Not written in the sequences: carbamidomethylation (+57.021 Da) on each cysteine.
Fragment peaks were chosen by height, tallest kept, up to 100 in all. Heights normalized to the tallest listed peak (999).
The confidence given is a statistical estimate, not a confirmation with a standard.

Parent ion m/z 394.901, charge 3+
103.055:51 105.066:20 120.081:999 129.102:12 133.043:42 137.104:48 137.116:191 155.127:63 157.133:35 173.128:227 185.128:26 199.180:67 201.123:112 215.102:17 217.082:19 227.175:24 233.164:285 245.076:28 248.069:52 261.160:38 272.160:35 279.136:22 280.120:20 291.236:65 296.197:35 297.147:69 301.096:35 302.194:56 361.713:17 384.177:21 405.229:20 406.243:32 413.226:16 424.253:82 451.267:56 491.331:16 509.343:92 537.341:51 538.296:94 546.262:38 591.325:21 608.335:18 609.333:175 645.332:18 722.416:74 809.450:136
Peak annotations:
y1 +K[Label:13C(6)15N(2)]	155.13
y2 +K[Label:13C(6)15N(2)]	291.24
y3 +C	451.27
y4 +S	538.30
y5 +A	609.33
y6 +L	722.42
y6^2	361.71
y7 +S	809.45
y7^2	405.23
b2 +FI	261.16
y1-H2O	137.12
y5-H2O	591.33
a2	233.16
int. LA-CO	157.13
int. LS-CO	173.13
int. LA	185.13
int. IL-CO	199.18
int. LS	201.12
int. IL	227.18
int. SC	248.07
int. SLA	272.16
int. CK[Label:13C(6)15N(2)]	297.15
int. SCK[Label:13C(6)15N(2)]	384.18
imm. F	120.08
imm. C(cam)	133.04
Proposed sequence: FILSLASCK[Label:13C(6)15N(2)]K[Label:13C(6)15N(2)] (prob. 0.99)
Modifications: a heavy SILAC label on K9 and a heavy SILAC label on K10 | Chemical formula: C41[13C]12H91N9[15N]4O14S | Cleavages seen: 8 of 9 | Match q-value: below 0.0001 | Source protein: RNA cytidine acetyltransferase (NAT10, Q9H0A0) | Residues: 187-196

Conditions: Taxonomy: Homo sapiens. Conditions of this sample: strain: HEK293T; material: nuclear extract pull-down; extract: mononucleosome pull-down, in-gel digest; bait: H2AK119ub1 mononucleosome and unmodified H2A mononucleosome mixed. Cleavage enzyme: trypsin. Note that the data were acquired on Q Exactive with HCD fragmentation.